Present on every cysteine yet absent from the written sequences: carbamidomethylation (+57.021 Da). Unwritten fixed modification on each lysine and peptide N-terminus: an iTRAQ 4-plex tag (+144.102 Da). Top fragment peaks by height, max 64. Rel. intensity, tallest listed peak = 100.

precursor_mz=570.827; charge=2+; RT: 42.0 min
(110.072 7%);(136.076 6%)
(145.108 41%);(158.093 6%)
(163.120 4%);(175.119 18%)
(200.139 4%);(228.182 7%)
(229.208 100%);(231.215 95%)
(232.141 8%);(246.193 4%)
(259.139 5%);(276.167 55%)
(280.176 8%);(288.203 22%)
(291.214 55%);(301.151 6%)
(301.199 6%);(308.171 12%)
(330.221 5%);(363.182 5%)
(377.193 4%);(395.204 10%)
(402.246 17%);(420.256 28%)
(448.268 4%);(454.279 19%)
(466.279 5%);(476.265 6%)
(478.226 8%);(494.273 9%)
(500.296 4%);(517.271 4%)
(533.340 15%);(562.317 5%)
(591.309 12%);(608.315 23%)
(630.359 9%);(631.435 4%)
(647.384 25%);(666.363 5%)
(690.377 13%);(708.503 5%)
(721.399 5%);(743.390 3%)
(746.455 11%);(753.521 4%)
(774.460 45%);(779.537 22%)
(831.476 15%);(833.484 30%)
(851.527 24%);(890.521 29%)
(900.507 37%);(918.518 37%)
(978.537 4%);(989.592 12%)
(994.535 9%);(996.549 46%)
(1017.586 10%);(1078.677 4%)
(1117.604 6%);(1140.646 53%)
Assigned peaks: 291.214 -> y1, 420.256 -> y2, 533.340 -> y3, 647.384 -> y4, 746.455 -> y5, 833.484 -> y6, 308.171 -> b1, 395.204 -> b2, 494.273 -> b3, 608.315 -> b4, 721.399 -> b5, 402.246 -> y2-H2O, 630.359 -> y4-NH3, 377.193 -> b2-H2O, 476.265 -> b3-H2O, 280.176 -> a1, 466.279 -> a3, 562.317 -> p-NH3^2, 1140.646 -> p, 301.151 -> internal-SVN, 136.076 -> immonium Y, 145.108 -> tag ion
Proposed peptide: YSVNIEK 0.99
Modifications: only the fixed ones; Monoisotopic mass: 1139.6430 Da; Bond coverage: 6 of 6; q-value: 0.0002; From protein: Outer membrane protein (piiC_3, A0AB74EFP2); Protein positions: 72-78; Protein's organism: Neisseria gonorrhoeae; Precursor neutral mass: 1139.639 Da; Order not fixed by the main ion series: none
Probably mixed in: IKEDGSVVISDTR (3+, m/z 569.65): 175.119 -> y1, 276.167 -> y2, 478.226 -> y4, 591.309 -> y5, 690.377 -> y6, 774.460 -> b4, 831.476 -> b5, 918.518 -> b6, 1017.586 -> b7

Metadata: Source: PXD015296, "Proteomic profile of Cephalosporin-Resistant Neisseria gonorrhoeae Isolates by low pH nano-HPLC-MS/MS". Material from Neisseria gonorrhoeae was analysed. The sample: material: cells; medium: GC agar; time: 20 h growth; extract: whole-cell lysate, tryptic peptides; itraq channels: reference strain ATCC 49226 (114) and three cephalosporin-resistant clinical isolates (115, 116, 117). The peptides result from digestion with trypsin. The instrument used was Q Exactive.